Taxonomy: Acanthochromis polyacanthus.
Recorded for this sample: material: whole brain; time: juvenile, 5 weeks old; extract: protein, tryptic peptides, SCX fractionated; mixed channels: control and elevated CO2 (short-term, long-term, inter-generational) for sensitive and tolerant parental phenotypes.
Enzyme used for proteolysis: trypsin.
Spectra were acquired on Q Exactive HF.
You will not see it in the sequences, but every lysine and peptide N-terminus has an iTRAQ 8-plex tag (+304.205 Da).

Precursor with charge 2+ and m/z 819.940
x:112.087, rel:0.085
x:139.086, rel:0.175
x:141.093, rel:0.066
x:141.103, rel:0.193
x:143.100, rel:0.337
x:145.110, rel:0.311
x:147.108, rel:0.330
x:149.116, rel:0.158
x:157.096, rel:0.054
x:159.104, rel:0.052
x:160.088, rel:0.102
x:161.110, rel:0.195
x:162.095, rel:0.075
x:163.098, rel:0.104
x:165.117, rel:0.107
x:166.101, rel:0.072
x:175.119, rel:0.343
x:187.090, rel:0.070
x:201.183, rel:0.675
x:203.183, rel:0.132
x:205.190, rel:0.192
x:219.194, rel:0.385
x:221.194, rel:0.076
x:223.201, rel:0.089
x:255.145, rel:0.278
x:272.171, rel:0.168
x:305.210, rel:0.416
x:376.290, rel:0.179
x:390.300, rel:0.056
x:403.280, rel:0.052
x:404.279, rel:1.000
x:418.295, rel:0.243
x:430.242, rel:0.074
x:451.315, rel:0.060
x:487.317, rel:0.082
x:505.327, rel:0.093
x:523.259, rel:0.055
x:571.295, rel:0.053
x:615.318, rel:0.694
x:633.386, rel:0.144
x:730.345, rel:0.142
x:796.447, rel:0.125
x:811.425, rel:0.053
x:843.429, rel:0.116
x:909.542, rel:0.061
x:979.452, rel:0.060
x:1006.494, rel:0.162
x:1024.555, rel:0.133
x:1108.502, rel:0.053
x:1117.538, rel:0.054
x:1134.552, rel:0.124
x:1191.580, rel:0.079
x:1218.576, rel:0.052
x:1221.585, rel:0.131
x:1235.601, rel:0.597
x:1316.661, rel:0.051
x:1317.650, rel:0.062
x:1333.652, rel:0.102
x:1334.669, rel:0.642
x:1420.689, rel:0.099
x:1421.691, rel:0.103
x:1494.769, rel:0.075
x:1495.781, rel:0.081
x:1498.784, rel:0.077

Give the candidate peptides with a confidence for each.
VTQYIDANGTPR
Certainty: almost certain, 99%
Next best: none in contention

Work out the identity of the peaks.
112.087 → immonium R-NH3
175.119 → y1
255.145 → y2-NH3
272.171 → y2
305.210 → tag ion
376.290 → a1
404.279 → b1
430.242 → y4
487.317 → b2-H2O
505.327 → b2
615.318 → y6
633.386 → b3
730.345 → y7
796.447 → b4
811.425 → precursor-NH3^2
843.429 → y8
909.542 → b5
1006.494 → y9
1024.555 → b6
1134.552 → y10
1218.576 → y11-NH3
1235.601 → y11
Further peaks fit a co-eluting peptide: IIEAQQESFNR [z=2] - y4 523.259, y8 979.452, y9 1108.502, y10 1221.585